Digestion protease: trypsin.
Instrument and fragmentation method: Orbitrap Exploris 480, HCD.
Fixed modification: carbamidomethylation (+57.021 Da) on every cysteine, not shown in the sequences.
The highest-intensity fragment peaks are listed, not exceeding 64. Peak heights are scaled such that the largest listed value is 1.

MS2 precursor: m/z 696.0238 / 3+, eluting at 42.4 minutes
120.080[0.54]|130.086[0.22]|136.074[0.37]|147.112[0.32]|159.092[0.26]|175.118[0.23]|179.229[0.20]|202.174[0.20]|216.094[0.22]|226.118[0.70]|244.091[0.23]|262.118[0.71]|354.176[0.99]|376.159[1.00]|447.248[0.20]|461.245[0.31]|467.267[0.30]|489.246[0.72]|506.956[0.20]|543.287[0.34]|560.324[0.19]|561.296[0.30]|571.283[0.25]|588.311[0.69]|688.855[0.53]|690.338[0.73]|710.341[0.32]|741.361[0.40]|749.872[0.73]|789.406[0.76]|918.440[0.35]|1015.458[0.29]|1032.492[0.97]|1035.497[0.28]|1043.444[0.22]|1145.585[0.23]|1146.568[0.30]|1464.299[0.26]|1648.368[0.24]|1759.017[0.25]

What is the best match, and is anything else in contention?
- FNNIVPQQLNEVENTAQK - almost certain

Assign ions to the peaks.
120.08 imm F
130.09 y1-NH3
147.11 y1
216.09 int(NT)
226.12 int(PQ)
244.09 int(NE)
262.12 b2
354.18 int(PQQ)
376.16 b3
447.25 y4
461.25 a4
489.25 b4
543.29 y5-H2O
561.30 y5
571.28 b5-NH3
588.31 b5
690.34 y6
710.34 int(PQQLNE)
741.36 y13-NH3 2+
749.87 y13 2+
789.41 y7
918.44 y8
1015.46 y9-NH3
1032.49 y9
1145.59 y10

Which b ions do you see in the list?
b2, b3, b4 and b5.

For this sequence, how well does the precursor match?
That is an error of +0.2 ppm, since the calculated m/z is 696.0236.

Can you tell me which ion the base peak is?
For m/z 376.159, the assignment is b3: the first 3 residues (FNN), charge 1+.